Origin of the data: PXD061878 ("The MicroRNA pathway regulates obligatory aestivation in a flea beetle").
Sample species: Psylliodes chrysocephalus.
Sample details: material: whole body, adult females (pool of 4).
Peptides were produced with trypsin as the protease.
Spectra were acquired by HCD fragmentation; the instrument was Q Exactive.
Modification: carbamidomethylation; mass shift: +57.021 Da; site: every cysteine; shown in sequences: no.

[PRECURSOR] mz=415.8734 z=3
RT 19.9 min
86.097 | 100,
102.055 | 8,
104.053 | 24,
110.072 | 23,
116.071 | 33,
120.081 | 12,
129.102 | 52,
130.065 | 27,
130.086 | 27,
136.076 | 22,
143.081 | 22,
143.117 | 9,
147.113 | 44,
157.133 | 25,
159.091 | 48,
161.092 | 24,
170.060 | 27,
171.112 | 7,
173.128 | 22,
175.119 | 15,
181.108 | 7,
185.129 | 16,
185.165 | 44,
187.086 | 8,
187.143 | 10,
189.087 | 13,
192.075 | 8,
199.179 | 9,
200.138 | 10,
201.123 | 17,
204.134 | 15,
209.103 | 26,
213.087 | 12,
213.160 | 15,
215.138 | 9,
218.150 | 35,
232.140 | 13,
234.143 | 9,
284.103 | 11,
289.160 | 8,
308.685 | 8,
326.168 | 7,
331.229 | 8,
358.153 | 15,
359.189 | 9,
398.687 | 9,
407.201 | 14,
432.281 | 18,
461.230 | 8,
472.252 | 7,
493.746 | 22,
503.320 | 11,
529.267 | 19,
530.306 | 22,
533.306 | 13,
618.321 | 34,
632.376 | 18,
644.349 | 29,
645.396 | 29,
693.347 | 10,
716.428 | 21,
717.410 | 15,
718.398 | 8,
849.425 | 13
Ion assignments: 147.113 -> y1 +K, 218.150 -> y2 +A, 331.229 -> y3 +I, 432.281 -> y4 +T, 503.320 -> y5 +A, 849.425 -> y7 +CW, 493.746 -> y8++ +H, 529.267 -> y9++ +A, 189.087 -> b2 +ST, 129.102 -> y1-H2O, 130.086 -> y1-NH3, 200.138 -> y2-H2O, 201.123 -> y2-NH3, 161.092 -> a2, 472.252 -> internal-WATI, 86.097 -> imm L/I, 110.072 -> imm H, 159.091 -> imm W
Peptide: STAHCWATIAK (99%)
PTMs: only the fixed ones
Molecular formula: C54H84N16O16S
Monoisotopic mass: 1244.5972 Da
Precursor error: +0.9 ppm
Explained intensity: 40%
Bond coverage: 8 of 10
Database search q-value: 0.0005
Source protein: ADP/ATP translocase (PSYICH_LOCUS1589, A0A9P0G7R3)
Protein positions: 254-264
Species: Psylliodes chrysocephalus